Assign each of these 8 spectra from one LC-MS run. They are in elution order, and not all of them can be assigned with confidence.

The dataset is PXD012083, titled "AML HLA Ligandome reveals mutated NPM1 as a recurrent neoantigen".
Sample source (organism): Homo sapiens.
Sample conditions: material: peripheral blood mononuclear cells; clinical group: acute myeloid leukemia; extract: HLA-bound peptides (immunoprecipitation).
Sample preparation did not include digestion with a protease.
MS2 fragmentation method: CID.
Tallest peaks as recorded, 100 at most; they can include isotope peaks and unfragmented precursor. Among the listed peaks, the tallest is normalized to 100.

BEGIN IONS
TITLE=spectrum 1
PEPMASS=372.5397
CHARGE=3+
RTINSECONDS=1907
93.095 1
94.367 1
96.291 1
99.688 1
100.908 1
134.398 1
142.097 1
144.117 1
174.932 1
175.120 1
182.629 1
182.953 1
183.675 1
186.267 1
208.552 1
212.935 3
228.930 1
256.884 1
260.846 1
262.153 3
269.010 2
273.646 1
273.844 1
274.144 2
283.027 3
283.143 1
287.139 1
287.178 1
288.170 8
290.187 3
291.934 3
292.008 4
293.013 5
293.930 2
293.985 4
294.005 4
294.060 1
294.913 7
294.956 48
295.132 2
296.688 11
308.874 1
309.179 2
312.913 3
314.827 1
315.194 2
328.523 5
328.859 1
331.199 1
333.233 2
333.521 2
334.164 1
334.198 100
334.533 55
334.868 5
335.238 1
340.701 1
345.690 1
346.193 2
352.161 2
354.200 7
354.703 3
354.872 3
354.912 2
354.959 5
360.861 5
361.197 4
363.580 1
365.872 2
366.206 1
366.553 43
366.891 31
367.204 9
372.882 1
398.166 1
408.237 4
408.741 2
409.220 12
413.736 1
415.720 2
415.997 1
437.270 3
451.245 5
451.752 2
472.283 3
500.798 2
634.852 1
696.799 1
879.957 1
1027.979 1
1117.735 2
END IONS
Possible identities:
1) DGKRLHFSR (confidence 0.90)
From protein: Lymphocyte antigen 75 (LY75, O60449)
Protein positions: 1178-1186
Peak assignments:
mz,ion
175.120,y1
262.153,y2
273.646,y4++
283.143,b3-H2O
315.194,y7+++
334.198,y8+++
334.533,y8+++ iso1
334.868,y8+++ iso2
345.690,b6-NH3++
354.200,b6++
354.703,b6++ iso1
408.237,y6++
408.741,y6++ iso1
409.220,y3
472.283,y7++
500.798,y8++

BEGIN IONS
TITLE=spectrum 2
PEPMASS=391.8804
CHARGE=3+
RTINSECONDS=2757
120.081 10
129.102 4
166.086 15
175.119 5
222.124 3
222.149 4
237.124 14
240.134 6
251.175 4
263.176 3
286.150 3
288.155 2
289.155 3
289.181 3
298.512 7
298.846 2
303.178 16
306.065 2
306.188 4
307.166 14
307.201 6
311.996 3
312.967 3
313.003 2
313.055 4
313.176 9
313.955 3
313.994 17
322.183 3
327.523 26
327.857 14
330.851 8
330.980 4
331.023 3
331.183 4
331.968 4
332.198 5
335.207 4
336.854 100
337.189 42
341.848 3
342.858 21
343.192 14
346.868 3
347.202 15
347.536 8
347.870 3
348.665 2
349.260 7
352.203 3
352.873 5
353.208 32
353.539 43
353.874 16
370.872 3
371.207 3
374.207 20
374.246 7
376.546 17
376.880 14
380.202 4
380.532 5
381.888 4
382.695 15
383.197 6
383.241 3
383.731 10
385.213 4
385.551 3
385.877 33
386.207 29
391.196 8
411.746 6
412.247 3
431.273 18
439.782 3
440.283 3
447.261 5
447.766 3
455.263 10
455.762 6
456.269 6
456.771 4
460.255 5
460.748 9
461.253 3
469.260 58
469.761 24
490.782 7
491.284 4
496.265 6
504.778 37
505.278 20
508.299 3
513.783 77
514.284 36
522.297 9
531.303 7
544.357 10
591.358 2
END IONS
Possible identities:
1) DRFRKPHAF (confidence 0.95)
From protein: DNA-binding protein RFX7 (RFX7, Q2KHR2)
Protein positions: 1092-1100
Peak assignments:
mz,ion
120.081,imm(F)
166.086,y1
237.124,y2
288.155,b4++
352.203,b5++
353.539,y8+++
353.874,y8+++ iso1
385.877,parent-H2O+++
386.207,parent-H2O+++ iso1
460.255,b7-H2O++
460.748,b7-NH3++
461.253,b7-NH3++ iso1
469.260,b7++
469.761,b7++ iso1
496.265,b8-NH3++
504.778,b8++
505.278,b8++ iso1

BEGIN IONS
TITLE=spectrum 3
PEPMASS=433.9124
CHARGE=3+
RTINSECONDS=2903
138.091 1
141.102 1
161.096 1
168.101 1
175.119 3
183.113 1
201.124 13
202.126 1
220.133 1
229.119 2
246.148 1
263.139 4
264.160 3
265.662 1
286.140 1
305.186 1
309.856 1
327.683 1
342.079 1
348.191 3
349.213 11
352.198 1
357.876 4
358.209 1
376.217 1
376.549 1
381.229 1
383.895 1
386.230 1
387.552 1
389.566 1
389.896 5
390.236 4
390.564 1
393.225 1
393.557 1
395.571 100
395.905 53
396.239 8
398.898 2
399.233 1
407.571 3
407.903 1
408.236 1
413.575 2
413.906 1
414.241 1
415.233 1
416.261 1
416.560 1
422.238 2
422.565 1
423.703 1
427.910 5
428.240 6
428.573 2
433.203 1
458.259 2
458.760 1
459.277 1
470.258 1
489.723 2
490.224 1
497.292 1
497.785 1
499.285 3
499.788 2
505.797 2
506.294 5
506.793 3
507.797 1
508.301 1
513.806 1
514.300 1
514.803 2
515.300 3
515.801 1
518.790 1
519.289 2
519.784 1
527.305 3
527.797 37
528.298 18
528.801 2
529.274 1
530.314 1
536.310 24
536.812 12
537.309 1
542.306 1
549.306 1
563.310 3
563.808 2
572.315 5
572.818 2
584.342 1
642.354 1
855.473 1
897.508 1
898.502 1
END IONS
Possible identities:
1) DLGSRLQAQRR (confidence 0.50)
2) RDLGSRLQAQR (confidence 0.35)
The evidence is split between these peptides.
Peak assignments (best match):
mz,ion
175.119,y1
201.124,a2
202.126,a2 iso1
229.119,b2
265.662,y4++
286.140,b3
357.876,y9+++
358.209,y9+++ iso1
386.230,y6++
395.571,y10+++
395.905,y10+++ iso1
396.239,y10+++ iso2
427.910,parent-H2O+++
428.240,parent-NH3+++
428.573,parent-NH3+++ iso1
459.277,y3
499.285,y8-NH3++
499.788,y8-NH3++ iso1
527.305,y9-H2O++
527.797,y9-NH3++
528.298,y9-NH3++ iso1
528.801,y9-NH3++ iso2
529.274,b5
530.314,y4
536.310,y9++
536.812,y9++ iso1
537.309,y9++ iso2
563.310,b10++
563.808,b10++ iso1
584.342,y10-NH3++
642.354,b6

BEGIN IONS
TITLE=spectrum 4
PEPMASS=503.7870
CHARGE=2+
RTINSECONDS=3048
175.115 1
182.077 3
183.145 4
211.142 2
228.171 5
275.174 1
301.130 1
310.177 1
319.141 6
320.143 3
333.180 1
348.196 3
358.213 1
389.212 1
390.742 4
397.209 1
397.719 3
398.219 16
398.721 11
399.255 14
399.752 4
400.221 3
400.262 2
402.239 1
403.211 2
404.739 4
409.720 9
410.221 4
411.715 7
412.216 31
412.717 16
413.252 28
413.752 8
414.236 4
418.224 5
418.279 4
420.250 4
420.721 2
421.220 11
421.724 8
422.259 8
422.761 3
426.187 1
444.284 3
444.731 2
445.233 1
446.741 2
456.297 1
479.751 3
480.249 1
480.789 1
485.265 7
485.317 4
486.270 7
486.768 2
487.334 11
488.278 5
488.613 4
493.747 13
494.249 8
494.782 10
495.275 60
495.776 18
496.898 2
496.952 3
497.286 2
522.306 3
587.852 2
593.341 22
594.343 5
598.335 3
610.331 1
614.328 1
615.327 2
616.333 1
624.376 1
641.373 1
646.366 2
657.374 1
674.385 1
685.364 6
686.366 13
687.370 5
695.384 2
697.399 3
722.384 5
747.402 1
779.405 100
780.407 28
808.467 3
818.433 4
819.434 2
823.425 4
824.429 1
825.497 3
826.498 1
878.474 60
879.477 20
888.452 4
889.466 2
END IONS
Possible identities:
1) KVGEARALY (confidence 0.99)
Peak assignments:
mz,ion
211.142,b2-NH3
228.171,b2
348.196,b7-NH3++
397.209,b4-NH3
404.739,b8-NH3++
413.252,b8++
413.752,b8++ iso1
414.236,b4
494.782,parent-H2O++
495.275,parent-NH3++
495.776,parent-NH3++ iso1
522.306,y4
593.341,y5
594.343,y5 iso1
641.373,b6
695.384,b7-NH3
722.384,y6
779.405,y7
780.407,y7 iso1
808.467,b8-NH3
825.497,b8
826.498,b8 iso1
878.474,y8
879.477,y8 iso1

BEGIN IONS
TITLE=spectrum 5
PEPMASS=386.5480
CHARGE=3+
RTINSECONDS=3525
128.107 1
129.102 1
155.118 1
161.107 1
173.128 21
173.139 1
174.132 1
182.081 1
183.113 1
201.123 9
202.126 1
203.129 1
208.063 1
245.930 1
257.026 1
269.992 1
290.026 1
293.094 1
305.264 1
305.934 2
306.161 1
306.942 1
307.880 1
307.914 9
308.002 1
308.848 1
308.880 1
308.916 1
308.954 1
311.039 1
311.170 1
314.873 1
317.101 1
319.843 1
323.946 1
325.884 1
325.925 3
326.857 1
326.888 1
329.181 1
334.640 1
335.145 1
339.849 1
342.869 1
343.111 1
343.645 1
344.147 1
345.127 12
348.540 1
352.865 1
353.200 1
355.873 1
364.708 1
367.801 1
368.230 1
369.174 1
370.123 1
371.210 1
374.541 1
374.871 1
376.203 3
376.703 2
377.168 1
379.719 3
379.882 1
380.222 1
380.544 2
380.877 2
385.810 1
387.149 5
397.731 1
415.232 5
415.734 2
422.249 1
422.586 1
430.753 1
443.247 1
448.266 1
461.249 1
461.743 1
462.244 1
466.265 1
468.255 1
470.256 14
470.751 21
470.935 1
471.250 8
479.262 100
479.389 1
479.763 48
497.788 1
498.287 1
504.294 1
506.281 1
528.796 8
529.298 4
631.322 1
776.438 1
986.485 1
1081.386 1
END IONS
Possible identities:
1) TVQTVRYKY (confidence 0.90)
From protein: Spartin (SPART, Q8N0X7)
Protein positions: 571-579
Peak assignments:
mz,ion
173.128,a2
174.132,a2 iso1
182.081,y1
183.113,b2-H2O
201.123,b2
202.126,b2 iso1
311.170,b3-H2O
319.843,y7+++
329.181,b3
352.865,y8+++
353.200,y8+++ iso1
364.708,y5++
380.544,parent-H2O+++
380.877,parent-NH3+++
415.232,y6++
415.734,y6++ iso1
448.266,internal RYK
470.256,y7-H2O++
470.751,y7-NH3++
471.250,y7-NH3++ iso1
479.262,y7++
479.763,y7++ iso1
528.796,y8++
529.298,y8++ iso1

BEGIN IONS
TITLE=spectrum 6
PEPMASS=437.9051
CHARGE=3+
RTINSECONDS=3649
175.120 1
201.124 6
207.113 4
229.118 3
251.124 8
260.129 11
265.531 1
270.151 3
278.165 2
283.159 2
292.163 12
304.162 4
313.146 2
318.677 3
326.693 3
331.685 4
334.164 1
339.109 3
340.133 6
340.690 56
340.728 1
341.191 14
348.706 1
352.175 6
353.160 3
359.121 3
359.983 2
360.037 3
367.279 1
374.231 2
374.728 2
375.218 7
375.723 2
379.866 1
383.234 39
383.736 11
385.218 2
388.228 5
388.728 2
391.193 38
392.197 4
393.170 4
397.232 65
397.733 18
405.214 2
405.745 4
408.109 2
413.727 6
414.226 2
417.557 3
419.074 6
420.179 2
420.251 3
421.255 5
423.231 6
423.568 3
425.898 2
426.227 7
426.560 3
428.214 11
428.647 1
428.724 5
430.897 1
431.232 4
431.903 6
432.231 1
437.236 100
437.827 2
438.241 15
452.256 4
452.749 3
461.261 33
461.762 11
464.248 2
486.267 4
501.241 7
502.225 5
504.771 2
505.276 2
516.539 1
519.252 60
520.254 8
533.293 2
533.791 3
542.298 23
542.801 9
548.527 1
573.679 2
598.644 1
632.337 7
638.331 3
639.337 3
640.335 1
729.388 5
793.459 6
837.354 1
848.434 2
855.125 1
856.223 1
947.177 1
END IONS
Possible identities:
1) DIRTPPLQSER (confidence 0.99)
From protein: Fizzy-related protein homolog (FZR1, Q9UM11)
Protein positions: 297-307
Peak assignments:
mz,ion
175.120,y1
201.124,a2
229.118,b2
251.124,y4-H2O++
260.129,y4++
283.159,b5-H2O++
292.163,b5++
304.162,y2
331.685,b6-H2O++
340.690,b6++
341.191,b6++ iso1
385.218,b3
388.228,b7-H2O++
388.728,b7-H2O++ iso1
391.193,y3
392.197,y3 iso1
397.232,b7++
397.733,b7++ iso1
405.214,y7-NH3++
413.727,y7++
414.226,y7++ iso1
431.903,parent-H2O+++
452.256,b8-H2O++
452.749,b8-NH3++
461.261,b8++
461.762,b8++ iso1
464.248,y8++
486.267,b4
501.241,y4-H2O
502.225,y4-NH3
519.252,y4
520.254,y4 iso1
533.293,y9-H2O++
542.298,y9++
542.801,y9++ iso1
632.337,y5
729.388,y6
793.459,b7

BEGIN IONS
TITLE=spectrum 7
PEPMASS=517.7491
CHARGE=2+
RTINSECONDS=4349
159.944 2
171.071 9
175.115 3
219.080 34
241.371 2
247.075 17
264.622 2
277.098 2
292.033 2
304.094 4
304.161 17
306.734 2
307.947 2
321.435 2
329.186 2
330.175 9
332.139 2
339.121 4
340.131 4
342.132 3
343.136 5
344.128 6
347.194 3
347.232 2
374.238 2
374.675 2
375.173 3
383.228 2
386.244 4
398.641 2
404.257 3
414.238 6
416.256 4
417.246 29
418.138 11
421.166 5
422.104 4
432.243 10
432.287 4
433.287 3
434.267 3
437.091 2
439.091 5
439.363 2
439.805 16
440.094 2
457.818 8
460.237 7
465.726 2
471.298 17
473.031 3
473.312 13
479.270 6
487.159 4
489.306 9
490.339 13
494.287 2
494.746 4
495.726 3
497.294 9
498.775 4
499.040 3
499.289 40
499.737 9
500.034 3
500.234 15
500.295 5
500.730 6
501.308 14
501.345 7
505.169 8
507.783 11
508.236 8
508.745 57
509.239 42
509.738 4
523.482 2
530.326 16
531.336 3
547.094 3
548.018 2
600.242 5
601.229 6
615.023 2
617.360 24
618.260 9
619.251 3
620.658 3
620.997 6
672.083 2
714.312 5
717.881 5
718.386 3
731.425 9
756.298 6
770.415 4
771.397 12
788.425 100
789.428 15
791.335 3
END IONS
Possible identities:
1) DMGNSLIER (confidence 0.99)
From protein: Spectrin alpha chain, non-erythrocytic 1 (SPTAN1, Q13813)
Protein positions: 1611-1619
Peak assignments:
mz,ion
219.080,a2
247.075,b2
304.094,b3
304.161,y2
417.246,y3
418.138,b4
460.237,y8++
487.159,b5-H2O
505.169,b5
508.745,parent-H2O++
509.239,parent-NH3++
509.738,parent-NH3++ iso1
530.326,y4
600.242,b6-H2O
601.229,b6-NH3
617.360,y5
618.260,b6
714.312,b7-NH3
770.415,y7-H2O
771.397,y7-NH3
788.425,y7
789.428,y7 iso1

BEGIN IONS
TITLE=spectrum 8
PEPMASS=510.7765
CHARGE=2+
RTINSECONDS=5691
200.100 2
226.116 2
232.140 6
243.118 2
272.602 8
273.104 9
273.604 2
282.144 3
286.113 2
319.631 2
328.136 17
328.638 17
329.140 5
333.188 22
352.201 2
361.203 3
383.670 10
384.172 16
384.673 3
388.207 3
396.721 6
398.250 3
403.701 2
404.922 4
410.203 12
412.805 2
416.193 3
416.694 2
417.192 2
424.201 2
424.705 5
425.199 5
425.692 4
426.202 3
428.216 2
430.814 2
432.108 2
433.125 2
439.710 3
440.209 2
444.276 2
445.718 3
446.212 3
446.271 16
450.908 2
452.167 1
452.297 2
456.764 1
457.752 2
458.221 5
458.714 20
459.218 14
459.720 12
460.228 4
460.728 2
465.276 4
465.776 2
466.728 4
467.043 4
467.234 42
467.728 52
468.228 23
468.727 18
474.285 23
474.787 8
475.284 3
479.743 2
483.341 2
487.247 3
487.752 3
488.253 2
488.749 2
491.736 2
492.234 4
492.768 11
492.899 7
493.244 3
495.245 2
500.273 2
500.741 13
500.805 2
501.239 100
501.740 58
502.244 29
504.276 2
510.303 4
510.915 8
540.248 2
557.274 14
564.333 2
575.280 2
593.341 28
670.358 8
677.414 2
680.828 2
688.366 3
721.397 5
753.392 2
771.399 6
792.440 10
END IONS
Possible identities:
1) EVAQFLTGR (confidence 0.99)
From protein: Desumoylating isopeptidase 1 (DESI1, Q6ICB0)
Protein positions: 114-122
Peak assignments:
mz,ion
232.140,y2
282.144,b3-H2O
333.188,y3
352.201,y6-H2O++
361.203,y6++
388.207,y7-NH3++
396.721,y7++
410.203,b4-H2O
428.216,b4
446.271,y4
557.274,b5-H2O
575.280,b5
593.341,y5
670.358,b6-H2O
688.366,b6
721.397,y6
771.399,b7-H2O
792.440,y7